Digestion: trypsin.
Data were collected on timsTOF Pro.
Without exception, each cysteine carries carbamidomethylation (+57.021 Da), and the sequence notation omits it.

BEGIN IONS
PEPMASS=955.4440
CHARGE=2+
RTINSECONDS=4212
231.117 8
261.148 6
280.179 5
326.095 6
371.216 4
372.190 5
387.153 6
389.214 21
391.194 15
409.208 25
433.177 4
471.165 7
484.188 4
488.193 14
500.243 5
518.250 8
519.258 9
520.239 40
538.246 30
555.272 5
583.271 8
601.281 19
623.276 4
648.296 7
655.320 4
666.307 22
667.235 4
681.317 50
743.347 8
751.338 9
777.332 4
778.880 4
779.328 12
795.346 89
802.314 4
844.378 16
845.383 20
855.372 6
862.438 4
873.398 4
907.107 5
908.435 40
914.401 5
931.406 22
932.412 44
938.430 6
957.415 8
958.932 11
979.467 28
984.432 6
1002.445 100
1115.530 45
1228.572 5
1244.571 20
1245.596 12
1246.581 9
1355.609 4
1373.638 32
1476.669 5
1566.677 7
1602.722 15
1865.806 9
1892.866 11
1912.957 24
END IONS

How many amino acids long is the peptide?
It has 16 residues.

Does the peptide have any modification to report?
Yes. Modification list: cyclisation to pyroglutamate on the N-terminus.

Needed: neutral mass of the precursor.
1908.873 Da, i.e. (m/z − 1.00728) × 2.

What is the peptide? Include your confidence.
[-17.0265]-QPVTEQEIASYYEQNK (99%)

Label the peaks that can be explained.
m/z 389.214: y3
m/z 518.250: y4
m/z 681.317: y5
m/z 844.378: y6
m/z 931.406: y7
m/z 1002.445: y8
m/z 1115.530: y9
m/z 1244.571: y10
m/z 751.338: y12^2+
m/z 1602.722: y13
m/z 409.208: b4
m/z 538.246: b5
m/z 666.307: b6
m/z 795.346: b7
m/z 908.435: b8
m/z 979.467: b9
m/z 372.190: y3-17
m/z 500.243: y4-18
m/z 984.432: y8-18
m/z 1355.609: y11-17
m/z 391.194: b4-18
m/z 520.239: b5-18
m/z 648.296: b6-18
m/z 777.332: b7-18
m/z 488.193: int(TEQE)
m/z 555.272: int(PVTEQ)

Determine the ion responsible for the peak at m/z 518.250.
Peak at m/z 518.250, assigned y4: the last 4 residues (EQNK), charge 1+.